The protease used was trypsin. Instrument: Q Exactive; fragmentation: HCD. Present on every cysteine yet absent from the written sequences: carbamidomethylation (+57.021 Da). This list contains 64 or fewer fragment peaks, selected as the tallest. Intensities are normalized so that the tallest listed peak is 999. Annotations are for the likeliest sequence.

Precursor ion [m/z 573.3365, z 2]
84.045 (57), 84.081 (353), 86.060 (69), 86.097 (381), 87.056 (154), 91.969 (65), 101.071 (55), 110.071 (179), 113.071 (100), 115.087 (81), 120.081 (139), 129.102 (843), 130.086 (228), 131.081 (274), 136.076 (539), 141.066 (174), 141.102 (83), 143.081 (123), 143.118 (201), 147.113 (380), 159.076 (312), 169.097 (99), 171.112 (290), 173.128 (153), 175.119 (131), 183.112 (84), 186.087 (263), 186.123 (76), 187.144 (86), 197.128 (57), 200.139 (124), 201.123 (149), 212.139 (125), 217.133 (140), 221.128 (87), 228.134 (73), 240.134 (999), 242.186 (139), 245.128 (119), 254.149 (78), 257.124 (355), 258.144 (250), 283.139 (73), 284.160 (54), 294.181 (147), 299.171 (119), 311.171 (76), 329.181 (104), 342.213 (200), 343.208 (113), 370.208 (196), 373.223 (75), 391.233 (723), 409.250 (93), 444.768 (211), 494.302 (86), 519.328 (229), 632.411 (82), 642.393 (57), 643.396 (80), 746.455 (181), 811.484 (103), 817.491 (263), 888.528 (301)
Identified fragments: 84.081 [immonium K-NH3], 86.097 [immonium L/I], 87.056 [immonium N], 115.087 [int(AA-CO)], 120.081 [immonium F], 129.102 [y1-H2O], 130.086 [y1-NH3], 131.081 [a2], 141.066 [b2-H2O], 143.081 [int(AA)], 143.118 [int(VA-CO)], 147.113 [y1], 159.076 [b2], 171.112 [int(VA)], 173.128 [int(TV-CO)], 183.112 [int(TV-H2O)], 186.087 [int(AN)], 200.139 [int(NI-CO)], 201.123 [int(TV)], 217.133 [int(PF-CO)], 228.134 [int(NI)], 240.134 [b3-H2O], 242.186 [int(IK)], 245.128 [int(PF)], 257.124 [int(AAN)], 258.144 [b3], 294.181 [y2], 299.171 [int(ANI)], 311.171 [b4-H2O], 329.181 [b4], 370.208 [int(AANI)], 373.223 [y3-H2O], 391.233 [y3], 409.250 [y7 2+], 444.768 [y8 2+], 494.302 [y9 2+], 519.328 [y4], 632.411 [y5], 746.455 [y6], 817.491 [y7], 888.528 [y8]
Best candidate: GTVAANIKPFK
Estimated probability: 50%
Also possible: GTVAANLKPFK [50%]